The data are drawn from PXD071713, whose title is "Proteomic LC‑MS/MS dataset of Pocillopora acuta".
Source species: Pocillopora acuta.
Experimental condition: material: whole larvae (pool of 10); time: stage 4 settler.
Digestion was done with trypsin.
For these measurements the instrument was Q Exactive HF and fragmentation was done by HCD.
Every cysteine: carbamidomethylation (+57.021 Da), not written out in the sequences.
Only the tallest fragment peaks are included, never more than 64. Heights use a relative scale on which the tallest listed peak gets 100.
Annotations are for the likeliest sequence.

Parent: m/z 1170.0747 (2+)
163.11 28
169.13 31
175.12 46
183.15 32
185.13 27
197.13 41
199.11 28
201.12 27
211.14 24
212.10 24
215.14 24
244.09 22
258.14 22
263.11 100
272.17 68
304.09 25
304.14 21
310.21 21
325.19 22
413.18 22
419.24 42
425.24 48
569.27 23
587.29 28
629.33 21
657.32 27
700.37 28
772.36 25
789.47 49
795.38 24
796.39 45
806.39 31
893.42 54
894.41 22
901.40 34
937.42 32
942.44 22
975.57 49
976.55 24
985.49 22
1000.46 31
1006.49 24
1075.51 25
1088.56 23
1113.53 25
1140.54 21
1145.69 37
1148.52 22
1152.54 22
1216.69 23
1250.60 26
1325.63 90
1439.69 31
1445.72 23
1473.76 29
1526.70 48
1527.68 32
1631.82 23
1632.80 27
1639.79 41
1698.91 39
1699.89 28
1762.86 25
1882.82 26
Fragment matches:
657.32 → y5
772.36 → y6
901.40 → y7
1000.46 → y8
1113.53 → y9
1325.63 → y11
1439.69 → y12
1526.70 → y13
1639.79 → y14
587.29 → b5
700.37 → b6
569.27 → b5-H2O
215.14 → a2
425.24 → int. PDIV
Leading candidate: EIWTGILSNPDIVEDTDFFK (99%)
Backbone bonds with an ion: 10 of 19
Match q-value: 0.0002
Precursor neutral mass: 2338.135 Da